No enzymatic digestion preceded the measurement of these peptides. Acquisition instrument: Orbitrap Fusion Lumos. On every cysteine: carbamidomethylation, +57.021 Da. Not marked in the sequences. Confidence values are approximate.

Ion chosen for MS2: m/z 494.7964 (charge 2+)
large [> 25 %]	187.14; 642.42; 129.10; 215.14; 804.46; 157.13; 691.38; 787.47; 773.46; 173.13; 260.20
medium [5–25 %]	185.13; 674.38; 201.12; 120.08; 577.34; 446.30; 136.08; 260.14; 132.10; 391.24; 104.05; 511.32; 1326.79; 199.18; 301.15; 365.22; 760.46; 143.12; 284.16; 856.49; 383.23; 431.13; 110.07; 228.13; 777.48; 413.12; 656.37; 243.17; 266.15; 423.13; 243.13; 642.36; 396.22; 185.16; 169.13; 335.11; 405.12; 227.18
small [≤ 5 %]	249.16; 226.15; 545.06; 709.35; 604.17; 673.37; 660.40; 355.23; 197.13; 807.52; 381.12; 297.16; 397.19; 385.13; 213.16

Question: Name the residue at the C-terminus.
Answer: Leucine or isoleucine, i.e. L/I.

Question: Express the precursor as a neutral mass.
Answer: In daltons, 987.578, from (m/z − 1.00728) × 2.

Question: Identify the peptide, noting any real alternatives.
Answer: ALINSVMKI 0.99

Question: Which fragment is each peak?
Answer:
- 132.10: y1
- 260.20: y2
- 391.24: y3
- 577.34: y5
- 691.38: y6
- 804.46: y7
- 185.13: b2
- 243.17: y2-NH3
- 673.37: y6-H2O
- 157.13: a2
- 301.15: internal-NSV
- 104.05: Imm-M

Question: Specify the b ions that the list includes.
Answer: b2.

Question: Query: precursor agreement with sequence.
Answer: Theoretical m/z = 494.7966, thus error = -0.4 ppm.

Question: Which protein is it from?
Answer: Lysosomal-trafficking regulator (LYST, Q99698, Homo sapiens), residues 471 to 479.

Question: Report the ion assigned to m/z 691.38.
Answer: m/z 691.38 = y6; the last 6 residues (NSVMKI), charge 1+.